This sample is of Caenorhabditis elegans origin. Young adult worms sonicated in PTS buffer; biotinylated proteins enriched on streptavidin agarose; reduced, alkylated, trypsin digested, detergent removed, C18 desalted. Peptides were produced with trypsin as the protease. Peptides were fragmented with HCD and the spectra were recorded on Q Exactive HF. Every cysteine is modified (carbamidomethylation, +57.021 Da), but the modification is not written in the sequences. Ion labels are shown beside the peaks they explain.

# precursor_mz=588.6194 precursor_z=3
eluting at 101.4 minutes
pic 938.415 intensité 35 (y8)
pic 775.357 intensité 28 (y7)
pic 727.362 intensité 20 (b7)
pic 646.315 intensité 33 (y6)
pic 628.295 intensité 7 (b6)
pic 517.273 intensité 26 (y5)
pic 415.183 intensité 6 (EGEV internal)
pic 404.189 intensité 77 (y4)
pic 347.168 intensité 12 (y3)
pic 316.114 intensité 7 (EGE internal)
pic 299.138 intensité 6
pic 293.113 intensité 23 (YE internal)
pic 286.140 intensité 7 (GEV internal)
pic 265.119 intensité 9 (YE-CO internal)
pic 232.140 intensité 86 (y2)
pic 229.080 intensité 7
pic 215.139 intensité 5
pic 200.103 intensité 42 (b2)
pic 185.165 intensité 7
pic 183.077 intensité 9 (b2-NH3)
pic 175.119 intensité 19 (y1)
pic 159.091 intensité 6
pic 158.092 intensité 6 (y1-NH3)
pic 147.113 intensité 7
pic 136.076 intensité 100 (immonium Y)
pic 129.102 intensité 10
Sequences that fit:
  AQIEGEVVYEELGN(deam)GR (99%)
Modified residues: deamidation on N14
Precursor mass error: -0.6 ppm
Cleavages seen: 11 of 15
Protein match: Acetyl-CoA carboxylase (pod-2, H2L0M0)
Position in protein: 1629-1644
Precursor neutral mass: 1762.836 Da
Residues whose order the peaks leave open: A1-Q2, I3-E6